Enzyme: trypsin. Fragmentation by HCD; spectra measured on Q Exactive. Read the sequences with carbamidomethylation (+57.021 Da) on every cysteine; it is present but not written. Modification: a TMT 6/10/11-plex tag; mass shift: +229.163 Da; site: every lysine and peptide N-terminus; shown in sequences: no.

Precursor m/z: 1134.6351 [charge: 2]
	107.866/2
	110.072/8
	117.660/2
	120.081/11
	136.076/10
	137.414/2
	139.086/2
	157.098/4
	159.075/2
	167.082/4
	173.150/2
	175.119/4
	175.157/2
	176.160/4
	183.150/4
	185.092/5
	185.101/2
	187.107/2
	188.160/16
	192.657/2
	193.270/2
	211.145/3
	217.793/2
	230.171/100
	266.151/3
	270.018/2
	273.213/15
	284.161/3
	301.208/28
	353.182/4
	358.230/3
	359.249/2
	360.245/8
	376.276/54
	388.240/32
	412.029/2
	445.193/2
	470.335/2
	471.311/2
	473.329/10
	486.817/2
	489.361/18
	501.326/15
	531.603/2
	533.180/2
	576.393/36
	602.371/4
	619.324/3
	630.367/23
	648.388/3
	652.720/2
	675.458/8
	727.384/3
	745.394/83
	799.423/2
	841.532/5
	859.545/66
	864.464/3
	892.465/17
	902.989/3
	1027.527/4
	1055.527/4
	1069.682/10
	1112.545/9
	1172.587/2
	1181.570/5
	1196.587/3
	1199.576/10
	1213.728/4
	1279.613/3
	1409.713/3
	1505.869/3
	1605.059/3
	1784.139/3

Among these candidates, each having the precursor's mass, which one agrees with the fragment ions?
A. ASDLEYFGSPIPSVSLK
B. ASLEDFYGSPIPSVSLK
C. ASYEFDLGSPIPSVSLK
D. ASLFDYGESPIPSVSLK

B, sequence ASLEDFYGSPIPSVSLK.

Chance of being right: 99%
Ions assigned: cleaved tag = 230.171 | b5 = 745.394 | y6 = 859.545 | y1 = 376.276 | y3 = 576.393 | b2 = 388.240 | b1 = 301.208 | b4 = 630.367 | y2 = 489.361 | b6 = 892.465 | b3 = 501.326 | a1 = 273.213 | imm(F) = 120.081 | a3 = 473.329 | y8 = 1069.682 | imm(Y) = 136.076 | b9 = 1199.576 | b8 = 1112.545 | y4 = 675.458 | a2 = 360.245 | internal-SP = 185.092 | b9-H2O = 1181.570 | y6-H2O = 841.532 | a7 = 1027.527 | internal-SP-H2O = 167.082 | a4 = 602.371 | internal-PI-CO = 183.150 | y10 = 1213.728 | b7 = 1055.527 | internal-SP-CO = 157.098 | a6 = 864.464 | internal-PSV = 284.161 | b11 = 1409.713 | y12-H2O = 1505.869 | internal-PI = 211.145 | internal-PSV-H2O = 266.151 | b5-H2O = 727.384 | internal-SLED = 445.193 | internal-SV = 187.107 | y1-NH3 = 359.249